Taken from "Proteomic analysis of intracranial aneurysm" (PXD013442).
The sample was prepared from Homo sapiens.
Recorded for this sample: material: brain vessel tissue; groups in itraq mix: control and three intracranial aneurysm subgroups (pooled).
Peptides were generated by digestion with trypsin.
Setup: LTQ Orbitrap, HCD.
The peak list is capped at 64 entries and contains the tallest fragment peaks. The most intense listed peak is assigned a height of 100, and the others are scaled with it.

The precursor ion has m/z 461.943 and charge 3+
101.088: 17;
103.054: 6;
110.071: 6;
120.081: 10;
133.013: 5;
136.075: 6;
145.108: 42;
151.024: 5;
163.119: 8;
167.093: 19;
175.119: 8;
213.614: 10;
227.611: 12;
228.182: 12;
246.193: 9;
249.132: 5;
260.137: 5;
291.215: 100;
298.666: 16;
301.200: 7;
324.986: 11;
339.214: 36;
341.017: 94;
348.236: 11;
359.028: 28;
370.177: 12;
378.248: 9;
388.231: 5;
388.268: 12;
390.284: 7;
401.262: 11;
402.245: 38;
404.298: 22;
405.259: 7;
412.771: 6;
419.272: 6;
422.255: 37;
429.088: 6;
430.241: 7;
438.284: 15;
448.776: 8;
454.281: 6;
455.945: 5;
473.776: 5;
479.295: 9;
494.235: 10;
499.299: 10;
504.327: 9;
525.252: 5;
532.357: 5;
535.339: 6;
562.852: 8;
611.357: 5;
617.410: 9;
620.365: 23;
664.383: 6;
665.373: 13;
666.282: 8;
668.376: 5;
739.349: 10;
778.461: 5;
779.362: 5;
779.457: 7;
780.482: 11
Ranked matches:
  [+144.1021]-DALK[+144.1021]TEFK[+144.1021]: 95%
Modified residues: an iTRAQ 4-plex tag on the N-terminus, an iTRAQ 4-plex tag on K4 and an iTRAQ 4-plex tag on K8
Calculated mass: 1382.8135 Da
Explained intensity: 22%
Cleavages seen: 4 of 7
Fragment assignments: y1 at 291.215 | intact tag at 145.108 | y2 at 438.284 | Imm-F at 120.081 | y7(2+) at 562.852 | b6(2+) at 473.776 | b1 at 260.137 | y4 at 668.376 | prec-H2O(3+) at 455.945